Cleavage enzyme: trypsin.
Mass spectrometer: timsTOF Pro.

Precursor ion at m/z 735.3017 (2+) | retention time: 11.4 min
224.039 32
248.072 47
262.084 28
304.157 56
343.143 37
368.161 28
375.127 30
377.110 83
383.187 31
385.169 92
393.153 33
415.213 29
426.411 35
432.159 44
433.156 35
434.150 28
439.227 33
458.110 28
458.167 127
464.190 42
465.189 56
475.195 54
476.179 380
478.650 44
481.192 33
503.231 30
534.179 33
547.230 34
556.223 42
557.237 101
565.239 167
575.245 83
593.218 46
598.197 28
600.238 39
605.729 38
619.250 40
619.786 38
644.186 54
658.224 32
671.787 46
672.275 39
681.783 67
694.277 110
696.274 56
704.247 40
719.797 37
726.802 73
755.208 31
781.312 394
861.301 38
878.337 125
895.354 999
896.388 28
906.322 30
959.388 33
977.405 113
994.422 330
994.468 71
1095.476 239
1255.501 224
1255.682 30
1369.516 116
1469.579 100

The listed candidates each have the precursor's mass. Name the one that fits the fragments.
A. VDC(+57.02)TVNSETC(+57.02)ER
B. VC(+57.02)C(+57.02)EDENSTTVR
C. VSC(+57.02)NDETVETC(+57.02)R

Answer: A

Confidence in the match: high
Peak labels: {"y7": 895.354, "y6": 781.312, "b4": 476.179, "y8": 994.422, "y9": 1095.476, "y10": 1255.501, "y4": 565.239, "b4-H2O": 458.167, "y7-NH3": 878.337, "y8-NH3": 977.405, "y5": 694.277, "b5-H2O": 557.237, "b5": 575.245, "internal DC(+57.02)T": 377.110, "y2": 304.157, "internal C(+57.02)TVN": 475.195, "y3": 464.190, "y10-H2O 2+": 619.250, "y4-H2O": 547.230, "b3": 375.127, "internal C(+57.02)T": 262.084}